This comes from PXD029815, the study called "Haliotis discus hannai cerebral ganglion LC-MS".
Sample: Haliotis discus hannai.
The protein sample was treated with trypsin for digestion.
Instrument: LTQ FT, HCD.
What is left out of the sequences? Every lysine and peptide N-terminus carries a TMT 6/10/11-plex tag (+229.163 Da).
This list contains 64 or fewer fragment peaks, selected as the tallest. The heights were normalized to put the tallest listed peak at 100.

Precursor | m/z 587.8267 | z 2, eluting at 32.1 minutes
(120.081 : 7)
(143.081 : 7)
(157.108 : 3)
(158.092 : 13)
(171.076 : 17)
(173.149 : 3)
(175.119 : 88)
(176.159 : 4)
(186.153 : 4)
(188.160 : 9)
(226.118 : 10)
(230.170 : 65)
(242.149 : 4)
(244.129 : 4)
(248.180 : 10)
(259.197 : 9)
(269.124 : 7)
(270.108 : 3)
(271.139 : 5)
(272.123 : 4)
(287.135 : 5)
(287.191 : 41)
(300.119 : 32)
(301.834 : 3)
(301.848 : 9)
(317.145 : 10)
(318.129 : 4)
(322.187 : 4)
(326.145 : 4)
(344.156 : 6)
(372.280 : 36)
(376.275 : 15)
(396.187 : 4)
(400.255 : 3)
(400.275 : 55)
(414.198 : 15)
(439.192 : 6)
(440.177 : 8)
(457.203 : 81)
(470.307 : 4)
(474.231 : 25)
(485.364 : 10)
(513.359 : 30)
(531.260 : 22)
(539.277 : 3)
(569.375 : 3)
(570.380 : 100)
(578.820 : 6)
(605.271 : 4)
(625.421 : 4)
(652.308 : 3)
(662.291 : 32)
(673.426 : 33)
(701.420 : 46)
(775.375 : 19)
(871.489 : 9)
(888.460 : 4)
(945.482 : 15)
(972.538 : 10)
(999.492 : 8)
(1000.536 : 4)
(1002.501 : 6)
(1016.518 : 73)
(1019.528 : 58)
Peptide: GLIGMP[Oxidation]GER, probability 0.99
Calculated monoisotopic mass: 1173.6379 Da
Share of listed intensity explained: 69%
Backbone bonds with an ion: 7 of 8
From protein: Type I collagen (A0A3G1ZIU1)
Location: 661-669
Stretches of unproven order: P6-G7
Peak assignments:
143.081 internal P[Oxidation]G-CO
157.108 y1-H2O
158.092 y1-NH3
171.076 internal P[Oxidation]G
175.119 y1
230.170 whole tag
259.197 a1
287.135 y2-NH3
287.191 b1
300.119 internal P[Oxidation]GE
344.156 y3-NH3
372.280 a2
400.275 b2
457.203 y4-NH3
474.231 y4
485.364 a3
513.359 b3
570.380 b4
578.820 p-H2O^2+
605.271 y5
662.291 y6
673.426 a5
701.420 b5
775.375 y7
871.489 b7
888.460 y8
972.538 a8
1000.536 b8